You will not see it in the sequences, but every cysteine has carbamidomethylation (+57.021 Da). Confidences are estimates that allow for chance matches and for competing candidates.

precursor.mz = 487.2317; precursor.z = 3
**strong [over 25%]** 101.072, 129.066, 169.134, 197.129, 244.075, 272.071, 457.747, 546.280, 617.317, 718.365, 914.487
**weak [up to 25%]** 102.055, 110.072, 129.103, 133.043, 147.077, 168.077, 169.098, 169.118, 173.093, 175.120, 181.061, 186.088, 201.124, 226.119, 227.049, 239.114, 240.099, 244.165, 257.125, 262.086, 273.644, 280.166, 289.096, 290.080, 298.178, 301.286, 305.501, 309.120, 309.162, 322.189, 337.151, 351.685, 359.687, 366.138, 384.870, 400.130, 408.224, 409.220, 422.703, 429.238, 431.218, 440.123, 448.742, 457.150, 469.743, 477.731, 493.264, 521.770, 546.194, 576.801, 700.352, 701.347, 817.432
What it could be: {"ECQGAPVTASHFR": "99%"}
Modifications: only the fixed ones; Theoretical neutral mass: 1458.6674 Da; Mass error: +4.0 ppm; Bonds covered: 9 of 12; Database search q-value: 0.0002; Species: Homo sapiens; Neutral mass: 1458.673 Da; Residues whose order the peaks leave open: E1-C2, Q3-G4, S10-H11
Annotation: 175.120 y1; 322.189 y2; 546.280 y4; 273.644 y4++; 617.317 y5; 309.162 y5++; 718.365 y6; 359.687 y6++; 817.432 y7; 409.220 y7++; 914.487 y8; 457.747 y8++; 493.264 y9++; 290.080 b2; 546.194 b5; 700.352 y6-H2O; 448.742 y8-H2O++; 576.801 y11-H2O++; 272.071 b2-H2O; 400.130 b3-H2O; 457.150 b4-H2O; 102.055 a1; 262.086 a2; 129.066 GA internal; 169.098 AP internal; 169.134 PV-CO internal; 173.093 TA internal; 186.088 QG internal; 197.129 PV internal; 201.124 VT internal; 226.119 GAP internal; 257.125 QGA internal; 280.166 PVT-H2O internal; 289.096 CQ internal; 298.178 PVT internal; 101.072 immonium Q; 110.072 immonium H; 133.043 immonium C(cam)

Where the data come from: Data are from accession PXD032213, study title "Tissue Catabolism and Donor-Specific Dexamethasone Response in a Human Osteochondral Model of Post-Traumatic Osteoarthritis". The analysed material came from Homo sapiens. Experimental condition: material: articular cartilage; clinical group: normal (Collins grade 0-1); treatment: no treatment; time: 21 days culture; medium: low-glucose phenol red-free DMEM. The protein sample was treated with trypsin for digestion. Mass spectrometer: Q Exactive HF-X. Fragmentation method: HCD.